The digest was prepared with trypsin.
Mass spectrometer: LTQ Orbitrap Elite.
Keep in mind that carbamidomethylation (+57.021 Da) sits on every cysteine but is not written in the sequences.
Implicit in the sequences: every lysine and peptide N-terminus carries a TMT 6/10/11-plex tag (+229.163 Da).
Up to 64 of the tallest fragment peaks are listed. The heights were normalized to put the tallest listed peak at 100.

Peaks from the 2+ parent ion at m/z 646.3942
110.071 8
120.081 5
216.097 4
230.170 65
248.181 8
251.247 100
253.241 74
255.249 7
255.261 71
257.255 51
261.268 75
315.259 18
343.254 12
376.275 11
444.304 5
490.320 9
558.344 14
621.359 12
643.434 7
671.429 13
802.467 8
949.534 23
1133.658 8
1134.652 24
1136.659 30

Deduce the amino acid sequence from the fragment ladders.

For precursor m/z 646.3942 and charge 2+: neutral mass 1290.774 Da.

y series | from C-terminus | start H2O + H+ (19.018):
y1 376.275: +357.257 = K(+229.16)
y2 490.320: +114.045 = N
y3 621.359: +131.039 = M
y? 949.534: +328.175 = residues not identified by this step
Delta (MH+ - last y): 342.25 = L/I with the terminal +229.16

Reading the b ions from the N-terminus, with a proton (1.007) as the start:
b1 343.254: +342.247 = L/I with the terminal +229.16
b2 444.304: +101.050 = T
b3 558.344: +114.040 = N
b4 671.429: +113.085 = L/I
b5 802.467: +131.038 = M
Going from the last b ion to the whole peptide (MH+ minus water): 471.30 = a gap, perhaps K(+229.16) + N

The spectrum matches ITNIMNK, whose calculated mass is 1290.774 Da. The steps do not tell L from I, so the letters chosen there are not shown by the ladders.

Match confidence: near certain
Assignments:
ion	m/z
y1 +K	376.28
y2 +N	490.32
y3 +M	621.36
y6 +TNI	949.53
b1 +I	343.25
b2 +T	444.30
b3 +N	558.34
b4 +I	671.43
b5 +M	802.47
a1	315.26
a4	643.43
tag ion	230.17